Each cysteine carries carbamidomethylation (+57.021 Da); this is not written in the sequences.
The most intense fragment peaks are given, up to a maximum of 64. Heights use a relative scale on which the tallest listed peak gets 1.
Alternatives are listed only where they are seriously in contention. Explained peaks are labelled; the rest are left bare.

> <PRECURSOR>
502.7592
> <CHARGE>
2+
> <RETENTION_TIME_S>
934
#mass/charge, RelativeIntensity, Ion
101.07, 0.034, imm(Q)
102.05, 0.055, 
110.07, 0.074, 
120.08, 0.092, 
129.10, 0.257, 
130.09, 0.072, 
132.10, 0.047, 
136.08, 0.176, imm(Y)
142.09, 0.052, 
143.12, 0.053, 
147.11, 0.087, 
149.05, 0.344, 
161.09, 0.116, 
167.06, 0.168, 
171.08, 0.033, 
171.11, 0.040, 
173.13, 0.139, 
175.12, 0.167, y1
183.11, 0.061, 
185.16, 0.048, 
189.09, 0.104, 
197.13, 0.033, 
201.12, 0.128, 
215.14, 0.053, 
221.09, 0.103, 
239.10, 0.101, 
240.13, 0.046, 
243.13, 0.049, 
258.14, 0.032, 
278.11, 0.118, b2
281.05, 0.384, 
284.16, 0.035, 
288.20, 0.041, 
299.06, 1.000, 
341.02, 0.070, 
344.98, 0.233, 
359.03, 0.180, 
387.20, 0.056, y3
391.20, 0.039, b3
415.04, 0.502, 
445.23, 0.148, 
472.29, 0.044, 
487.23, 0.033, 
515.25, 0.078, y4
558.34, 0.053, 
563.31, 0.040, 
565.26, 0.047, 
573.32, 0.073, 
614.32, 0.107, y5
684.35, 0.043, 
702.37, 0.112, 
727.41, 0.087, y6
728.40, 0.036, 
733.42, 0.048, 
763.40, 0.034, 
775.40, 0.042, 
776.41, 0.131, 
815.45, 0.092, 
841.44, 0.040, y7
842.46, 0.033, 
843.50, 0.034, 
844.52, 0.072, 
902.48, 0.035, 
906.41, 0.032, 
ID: YNLVQPDR - fairly high, 90%
Intensity explained: 13%; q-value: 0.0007; Protein match: Transcriptional regulator, MerR family (VC_A0056, Q9KNA9); Location: 31-38; Taxon: Vibrio cholerae; Observed mass: 1003.504 Da; Residues the ladder does not order: P6-D7

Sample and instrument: The sample was taken from Vibrio cholerae O1 biovar El Tor str. N16961. Experimental condition: strain: N16961; material: membrane fraction; fraction: gel band 10. Digested with trypsin. Instrument of acquisition: Orbitrap Fusion Lumos.